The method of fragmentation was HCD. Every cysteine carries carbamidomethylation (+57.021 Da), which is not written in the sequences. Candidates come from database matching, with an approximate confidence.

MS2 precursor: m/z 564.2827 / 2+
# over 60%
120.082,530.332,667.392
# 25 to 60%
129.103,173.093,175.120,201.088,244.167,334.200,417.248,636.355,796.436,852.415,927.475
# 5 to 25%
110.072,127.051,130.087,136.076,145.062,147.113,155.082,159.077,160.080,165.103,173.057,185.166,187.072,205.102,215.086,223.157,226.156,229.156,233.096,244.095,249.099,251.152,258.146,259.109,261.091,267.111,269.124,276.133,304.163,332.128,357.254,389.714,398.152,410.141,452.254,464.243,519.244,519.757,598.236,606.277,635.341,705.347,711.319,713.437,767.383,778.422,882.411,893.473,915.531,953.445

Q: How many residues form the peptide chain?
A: The peptide has 9 residues.

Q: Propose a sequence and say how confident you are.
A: AEMEHLLER, confident, 99%

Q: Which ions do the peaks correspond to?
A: 175.12 y1 | 304.16 y2 | 417.25 y3 | 530.33 y4 | 667.39 y5 | 334.20 y5++ | 796.44 y6 | 927.48 y7 | 464.24 y7++ | 201.09 b2 | 332.13 b3 | 598.24 b5 | 711.32 b6 | 953.45 b8 | 778.42 y6-H2O | 389.71 y6-H2O++ | 519.76 y8-H2O++ | 173.09 a2 | 223.16 internal HL-CO | 233.10 internal EM-CO | 249.10 internal EH-H2O | 251.15 internal HL | 261.09 internal EM | 267.11 internal EH | 398.15 internal MEH | 110.07 imm H